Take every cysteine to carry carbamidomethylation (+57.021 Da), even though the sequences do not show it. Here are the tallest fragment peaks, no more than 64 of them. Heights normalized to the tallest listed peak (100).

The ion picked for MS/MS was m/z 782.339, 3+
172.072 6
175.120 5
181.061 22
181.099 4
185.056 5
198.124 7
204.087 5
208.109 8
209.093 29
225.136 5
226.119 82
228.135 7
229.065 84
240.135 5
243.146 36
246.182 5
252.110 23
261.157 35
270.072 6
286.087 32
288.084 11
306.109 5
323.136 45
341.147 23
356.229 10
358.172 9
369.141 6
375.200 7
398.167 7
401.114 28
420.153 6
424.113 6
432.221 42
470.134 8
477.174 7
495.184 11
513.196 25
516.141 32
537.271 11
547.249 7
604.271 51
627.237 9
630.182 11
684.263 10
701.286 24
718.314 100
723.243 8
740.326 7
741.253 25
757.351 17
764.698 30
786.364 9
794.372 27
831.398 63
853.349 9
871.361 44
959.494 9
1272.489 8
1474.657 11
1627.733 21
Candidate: MN[Ammonia-loss]GDDNKINGDDNKINGDGNNK [65%]
Ions assigned:
int. NG: 172.072
int. IN: 228.135
b2: 229.065
y2-H2O: 243.146
y2: 261.157
int. N[Ammonia-loss]GD: 270.072
b3: 286.087
int. GDD: 288.084
int. NKI: 356.229
y3-NH3: 358.172
y3: 375.200
b4: 401.114
y4: 432.221
b5: 516.141
y10++: 537.271
y5: 547.249
y6: 604.271
b6: 630.182
y7-NH3: 701.286
y7: 718.314
b7-NH3: 741.253
y15++: 794.372
y8: 831.398
b8-H2O: 853.349
b8: 871.361
y9: 959.494
b12: 1272.489
y14: 1474.657

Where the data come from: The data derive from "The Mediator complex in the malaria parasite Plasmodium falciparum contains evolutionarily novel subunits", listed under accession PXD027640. The origin of the sample is Plasmodium falciparum 3D7. Sample conditions: strain: 3D7; genotype: PfMed31 HA-tagged; treatment: bait: PfMed31-HA. Proteins were cut into peptides with trypsin. Instrument | Q Exactive.